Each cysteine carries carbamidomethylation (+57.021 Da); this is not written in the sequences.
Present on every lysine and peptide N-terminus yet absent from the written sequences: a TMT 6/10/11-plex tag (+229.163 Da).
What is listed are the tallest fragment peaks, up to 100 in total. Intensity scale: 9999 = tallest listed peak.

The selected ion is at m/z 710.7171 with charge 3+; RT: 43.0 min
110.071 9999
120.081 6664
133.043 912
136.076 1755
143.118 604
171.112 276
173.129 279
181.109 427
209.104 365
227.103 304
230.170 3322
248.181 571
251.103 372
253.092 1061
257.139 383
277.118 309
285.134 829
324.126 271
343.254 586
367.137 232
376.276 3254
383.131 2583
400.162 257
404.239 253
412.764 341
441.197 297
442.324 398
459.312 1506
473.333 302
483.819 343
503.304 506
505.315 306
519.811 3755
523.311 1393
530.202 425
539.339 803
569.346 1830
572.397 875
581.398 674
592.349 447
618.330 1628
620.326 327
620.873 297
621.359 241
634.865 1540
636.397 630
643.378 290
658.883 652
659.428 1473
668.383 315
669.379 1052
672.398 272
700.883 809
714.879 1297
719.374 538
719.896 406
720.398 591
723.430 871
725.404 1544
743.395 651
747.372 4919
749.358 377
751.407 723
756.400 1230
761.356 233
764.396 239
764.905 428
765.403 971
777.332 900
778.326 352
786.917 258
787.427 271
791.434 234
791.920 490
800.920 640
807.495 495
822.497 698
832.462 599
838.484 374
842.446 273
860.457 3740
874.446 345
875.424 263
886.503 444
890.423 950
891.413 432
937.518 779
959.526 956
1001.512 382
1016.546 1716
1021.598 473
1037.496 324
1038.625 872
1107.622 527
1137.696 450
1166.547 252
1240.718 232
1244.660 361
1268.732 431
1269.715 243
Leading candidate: SSVDELVGIDYSLM[Oxidation]K, 99%
Modifications: oxidation on M14 | Elemental formula: C88[13C]8H158N18[15N]2O31S | Calculated monoisotopic mass: 2129.1332 Da | Mass error: -1.7 ppm | Share of listed intensity explained: 35% | Cleavages seen: 13 of 14 | Protein match: Phospholipid transfer protein (PLTP, P55058) | Residues: 207-221 | Order not shown by the fragments: S1-S2
Labelled peaks: 376.276 = y1 +K, 523.311 = y2 +M[Oxidation], 636.397 = y3 +L, 723.430 = y4 +S, 1001.512 = y6 +DY, 404.239 = b2 +SS, 503.304 = b3 +V, 618.330 = b4 +D, 747.372 = b5 +E, 860.457 = b6 +L, 959.526 = b7 +V, 1016.546 = b8 +G, 1244.660 = b10 +ID, 459.312 = y2-64, 572.397 = y3-64, 659.428 = y4-64, 822.497 = y5-64, 937.518 = y6-64, 1107.622 = y8-64, 842.446 = b6-18, 719.374 = a5, 832.462 = a6, 136.076 = Y immonium, 230.170 = cleaved tag

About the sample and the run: Species sampled: Homo sapiens. Vitreous lysed with protease and phosphatase inhibitors, acetone-precipitated, trypsin-digested, TMT-labelled, high-pH RP fractionated into 9 fractions, IMAC phosphopeptide enrichment; nanoLC-MS/MS on Orbitrap Exploris 480 with FAIMS, DDA HCD. Sample conditions: material: vitreous humor. Digest: trypsin. Run on Orbitrap Exploris 480, fragmented with HCD.